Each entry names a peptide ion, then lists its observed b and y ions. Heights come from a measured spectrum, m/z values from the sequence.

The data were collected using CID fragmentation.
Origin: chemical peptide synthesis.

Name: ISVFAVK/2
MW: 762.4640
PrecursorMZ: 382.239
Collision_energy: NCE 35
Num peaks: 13
147.113 37 y1
201.123 413 b2
246.181 26 y2
282.181 130 y5^2
300.192 16 b3
317.218 36 y3
325.697 13 y6^2
447.260 15 b4
464.287 220 y4
518.297 11 b5
563.355 999 y5
617.366 28 b6
650.387 704 y6

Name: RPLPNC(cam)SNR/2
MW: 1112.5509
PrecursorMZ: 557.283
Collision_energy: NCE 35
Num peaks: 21
175.119 90 y1
254.161 126 b2
289.162 39 y2
367.245 300 b3
369.689 11 b6^2
374.164 66 y6^2
376.194 8 y3
413.205 12 b7^2
430.706 18 y7^2
464.298 43 b4
470.227 38 b8^2
479.232 173 y8^2
536.225 126 y4
578.341 97 b5
650.267 52 y5
738.372 81 b6
747.320 393 y6
825.404 83 b7
860.404 149 y7
939.447 332 b8
957.457 999 y8

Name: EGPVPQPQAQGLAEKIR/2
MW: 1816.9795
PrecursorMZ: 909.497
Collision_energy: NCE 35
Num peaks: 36
284.124 12 b3
288.203 7 y2
383.193 28 b4
416.298 44 y3
480.245 10 b5
493.293 10 y9^2
545.341 24 y4
557.322 20 y10^2
605.849 163 y11^2
608.304 62 b6
616.378 60 y5
705.357 12 b7
718.404 999 y13^2
729.462 39 y6
765.899 24 b15^2
767.939 52 y14^2
786.483 96 y7
816.465 112 y15^2
822.441 37 b16^2
833.415 27 b8
844.976 476 y16^2
914.542 19 y8
985.579 81 y9
1032.511 22 b10
1089.532 35 b11
1113.637 20 y10
1202.616 15 b12
1210.690 434 y11
1273.654 10 b13
1338.749 11 y12
1402.696 14 b14
1435.802 332 y13
1530.791 7 b15
1534.870 4 y14
1631.923 3 y15
1643.875 19 b16

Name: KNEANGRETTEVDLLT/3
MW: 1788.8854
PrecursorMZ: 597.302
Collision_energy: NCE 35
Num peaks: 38
186.598 1 b3^2
222.116 3 b4^2
233.150 25 y2
243.145 17 b2
279.138 1 b5^2
346.234 4 y3
372.188 7 b3
443.225 40 b4
450.220 28 b8^2
461.261 13 y4
500.744 15 b9^2
560.329 37 y5
588.809 80 y10^2
614.289 8 b6
615.789 42 b11^2
617.320 7 y11^2
665.323 118 b12^2
674.341 10 y12^2
689.372 9 y6
722.837 324 b13^2
770.390 60 b7
774.381 11 y14^2
779.379 835 b14^2
790.419 3 y7
831.402 53 y15^2
835.921 999 b15^2
891.467 2 y8
899.433 3 b8
1000.481 2 b9
1020.510 2 y9
1101.528 1 b10
1176.611 1 y10
1230.571 1 b11
1329.639 2 b12
1347.675 6 y12
1418.712 1 y13
1444.666 1 b13
1557.750 1 b14

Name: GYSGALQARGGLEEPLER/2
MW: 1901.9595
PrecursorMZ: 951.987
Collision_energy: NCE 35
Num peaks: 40
304.162 15 y2
308.124 11 b3
365.146 4 b4
417.246 14 y3
436.183 22 b5
481.246 4 b10^2
514.298 874 y4
549.267 39 b6
566.299 10 b12^2
578.309 19 y10^2
613.828 26 y11^2
643.341 370 y5
677.325 37 b7
677.857 37 y12^2
695.341 10 b14^2
734.399 15 y13^2
743.868 6 b15^2
748.362 20 b8
769.918 24 y14^2
772.384 56 y6
798.429 68 y15^2
841.945 65 y16^2
885.468 48 y7
904.464 179 b9
923.476 28 y17^2
961.485 8 b10
999.511 393 y9
1018.506 36 b11
1131.591 63 b12
1155.612 13 y10
1226.649 17 y11
1260.633 636 b13
1354.707 31 y12
1389.676 999 b14
1467.791 2 y13
1486.729 7 b15
1538.828 6 y14
1599.812 34 b16
1682.882 5 y16
1728.855 307 b17

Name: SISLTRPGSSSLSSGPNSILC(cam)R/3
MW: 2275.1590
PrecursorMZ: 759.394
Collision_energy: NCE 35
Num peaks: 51
281.163 13 y4^2
288.155 44 b3
335.150 89 y2
378.224 14 b7^2
401.239 31 b4
430.226 167 y7^2
448.234 218 y3
450.251 40 b9^2
458.737 130 y8^2
502.253 142 y9^2
502.287 142 b5
537.283 55 b11^2
545.769 159 y10^2
561.318 106 y4
593.825 187 b12^2
602.311 116 y11^2
637.341 370 b13^2
645.827 79 y12^2
648.350 121 y5
658.388 370 b6
680.857 217 b14^2
689.343 74 y13^2
709.368 391 b15^2
757.894 11 b16^2
762.393 19 y6
809.896 408 y16^2
812.462 30 b8
814.916 89 b17^2
858.432 150 b18^2
859.445 452 y7
887.947 117 y17^2
899.495 56 b9
914.974 317 b19^2
916.467 368 y8
938.471 296 y18^2
971.516 165 b20^2
986.527 81 b10
995.013 117 y19^2
1003.499 260 y9
1038.529 999 y20^2
1051.531 160 b21^2
1073.559 99 b11
1090.531 206 y10
1186.643 151 b12
1203.615 35 y11
1273.675 141 b13
1290.647 26 y12
1360.707 58 b14
1417.728 60 b15
1464.711 3 y14
1618.785 4 y16